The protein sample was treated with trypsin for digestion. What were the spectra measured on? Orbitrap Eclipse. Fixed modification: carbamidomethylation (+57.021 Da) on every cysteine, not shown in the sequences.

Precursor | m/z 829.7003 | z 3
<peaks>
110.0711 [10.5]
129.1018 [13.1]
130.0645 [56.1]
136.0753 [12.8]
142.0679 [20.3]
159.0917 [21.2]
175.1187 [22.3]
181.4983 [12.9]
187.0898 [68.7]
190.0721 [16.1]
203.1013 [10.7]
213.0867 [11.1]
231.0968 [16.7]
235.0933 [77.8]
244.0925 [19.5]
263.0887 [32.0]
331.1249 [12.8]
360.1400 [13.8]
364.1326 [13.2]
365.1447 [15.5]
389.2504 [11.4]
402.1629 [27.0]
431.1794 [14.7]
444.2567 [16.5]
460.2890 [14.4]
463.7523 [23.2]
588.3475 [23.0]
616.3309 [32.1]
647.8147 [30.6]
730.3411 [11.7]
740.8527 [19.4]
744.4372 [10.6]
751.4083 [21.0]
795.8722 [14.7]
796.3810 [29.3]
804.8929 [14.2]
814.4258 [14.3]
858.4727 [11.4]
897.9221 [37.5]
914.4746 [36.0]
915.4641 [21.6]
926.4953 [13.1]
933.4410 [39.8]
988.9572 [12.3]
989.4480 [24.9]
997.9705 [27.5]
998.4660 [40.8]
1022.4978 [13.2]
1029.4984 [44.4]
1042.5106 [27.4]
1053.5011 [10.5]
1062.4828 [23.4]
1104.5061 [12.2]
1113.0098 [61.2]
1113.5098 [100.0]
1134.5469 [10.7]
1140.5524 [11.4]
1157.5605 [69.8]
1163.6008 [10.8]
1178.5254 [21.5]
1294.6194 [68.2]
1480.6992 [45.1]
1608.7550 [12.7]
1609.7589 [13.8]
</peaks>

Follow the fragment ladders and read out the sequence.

For precursor m/z 829.7003 and charge 3+: neutral mass 2486.079 Da.

y ladder, starting at 19.018 for water plus a proton, read from the C-terminus:
y1 175.1187: +156.1009 = R
y3 389.2504: +214.1317 = a mass that would fit L/I + T
y4 460.2890: +71.0386 = A
y5 588.3475: +128.0585 = Q
y6 751.4083: +163.0608 = Y
y7 914.4746: +163.0663 = Y
y8 1029.4984: +115.0238 = D
y9 1157.5605: +128.0621 = Q
y10 1294.6194: +137.0589 = H
y11 1480.6992: +186.0798 = W
y12 1608.7550: +128.0558 = Q
Beyond the last y ion, up to the whole peptide (MH+): 878.33 = a gap, not read here

The b series is read from the N-terminus and starts from a proton (1.007):
b2 263.0887: +262.0814 = a mass that would fit D + F, or D + M(+15.99), or M + M
b3 364.1326: +101.0439 = T

The complement of y 1608.7550 lies 515.21 from b 364.1326: a gap, not read here

So far the sequence reads [262.0814]T[515.21]QWHQDYYQA[214.1317]R, with masses in place of the unread parts.

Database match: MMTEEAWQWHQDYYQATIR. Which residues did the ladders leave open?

Gap 262.0814 -> MM (262.081)
Gap 515.21 -> EEAW (515.202)
Gap 214.1317 -> TI (214.132)
Calculated mass 2486.078 Da; observed 2486.079 Da.

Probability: 99%
Annotation: 110.0711 H immonium, 136.0753 Y immonium, 159.0917 W immonium, 175.1187 y1, 203.1013 internal-TE-CO, 213.0867 internal-TE-H2O, 231.0968 internal-TE, 235.0933 a2, 244.0925 internal-QD, 263.0887 b2, 360.1400 internal-TEE, 364.1326 b3, 389.2504 y3, 431.1794 internal-TEEA, 460.2890 y4, 588.3475 y5, 647.8147 y10^2, 740.8527 y11^2, 751.4083 y6, 795.8722 y12-H2O^2, 897.9221 y13^2, 914.4746 y7, 933.4410 y14^2, 988.9572 y15-H2O^2, 989.4480 y15-NH3^2, 997.9705 y15^2, 998.4660 y15^2+i, 1029.4984 y8, 1062.4828 y16^2, 1113.0098 y17^2, 1113.5098 y17^2+i, 1157.5605 y9, 1178.5254 y18^2, 1294.6194 y10, 1480.6992 y11, 1608.7550 y12, 1609.7589 y12+i